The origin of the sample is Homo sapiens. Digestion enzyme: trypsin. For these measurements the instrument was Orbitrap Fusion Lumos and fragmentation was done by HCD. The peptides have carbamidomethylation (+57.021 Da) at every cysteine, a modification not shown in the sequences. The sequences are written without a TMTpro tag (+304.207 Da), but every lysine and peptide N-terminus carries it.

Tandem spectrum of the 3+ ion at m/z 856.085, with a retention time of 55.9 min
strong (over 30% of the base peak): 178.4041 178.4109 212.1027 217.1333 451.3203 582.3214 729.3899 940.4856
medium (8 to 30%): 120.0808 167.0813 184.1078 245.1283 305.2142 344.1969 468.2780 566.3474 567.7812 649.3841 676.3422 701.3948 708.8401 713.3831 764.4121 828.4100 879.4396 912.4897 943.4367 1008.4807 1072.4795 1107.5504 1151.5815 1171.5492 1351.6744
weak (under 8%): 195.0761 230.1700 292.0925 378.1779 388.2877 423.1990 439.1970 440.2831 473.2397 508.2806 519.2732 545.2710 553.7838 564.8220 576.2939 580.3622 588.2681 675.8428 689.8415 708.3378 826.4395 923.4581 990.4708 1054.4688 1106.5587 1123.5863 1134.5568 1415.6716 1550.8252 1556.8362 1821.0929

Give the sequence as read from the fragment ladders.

Taking the precursor at m/z 856.085 with its charge of 3+, we get a neutral mass of 2565.233 Da.

y ladder, starting at 19.018 for water plus a proton, read from the C-terminus:
y1 451.3203: +432.3025 = K(+304.21)
y2 566.3474: +115.0271 = D
y3 713.3831: +147.0357 = M(+15.99)
y4 828.4100: +115.0269 = D
y5 943.4367: +115.0267 = D
y6 1072.4795: +129.0428 = E
y7 1171.5492: +99.0697 = V
y9 1415.6716: +244.1224 = possibly F + P, or L/I + M (order not shown)
Step from the final y ion to the whole peptide (MH+): 1150.57 = an unassigned stretch

b series, reading in from the N-terminus, initial value a proton (1.007):
b1 468.2780: +467.2707 = Y with the terminal +304.21
b2 582.3214: +114.0434 = N
b3 729.3899: +147.0685 = F
b4 826.4395: +97.0496 = P
b5 940.4856: +114.0461 = N
b7 1151.5815: +211.0959 = possibly N + P (order not shown)

What the steps support is YNFPN{211.0959}{244.1224}VEDDM[Oxidation]DK; they leave the rest open.

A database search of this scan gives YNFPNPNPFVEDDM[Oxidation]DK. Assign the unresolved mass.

Gap 211.0959 -> PN (211.096)
Gap 244.1224 -> PF (244.121)
The whole peptide comes to 2565.234 Da, against 2565.233 measured.

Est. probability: 99%
What each peak is: {"imm(F)": 120.08, "internal-PN-CO": 184.11, "internal-PN": 212.10, "internal-FP-CO": 217.13, "internal-FP": 245.13, "intact tag": 305.21, "internal-PFV": 344.20, "internal-PNPN": 423.20, "a1": 440.28, "y1": 451.32, "b1": 468.28, "internal-PFVE": 473.24, "y2": 566.35, "b2": 582.32, "internal-PFVED": 588.27, "y3-CH4SO": 649.38, "y9-CH4SO++": 676.34, "a3": 701.39, "y9++": 708.34, "y9++ M+1": 708.84, "y3": 713.38, "b3": 729.39, "y4-CH4SO": 764.41, "b4": 826.44, "y4": 828.41, "y5-CH4SO": 879.44, "a5": 912.49, "b5-NH3": 923.46, "b5": 940.49, "y5": 943.44, "y6-CH4SO": 1008.48, "y6-H2O": 1054.47, "y6": 1072.48, "y7-CH4SO": 1107.55, "a7": 1123.59, "b7-NH3": 1134.56, "b7": 1151.58, "y7": 1171.55, "y9-CH4SO": 1351.67, "y9": 1415.67}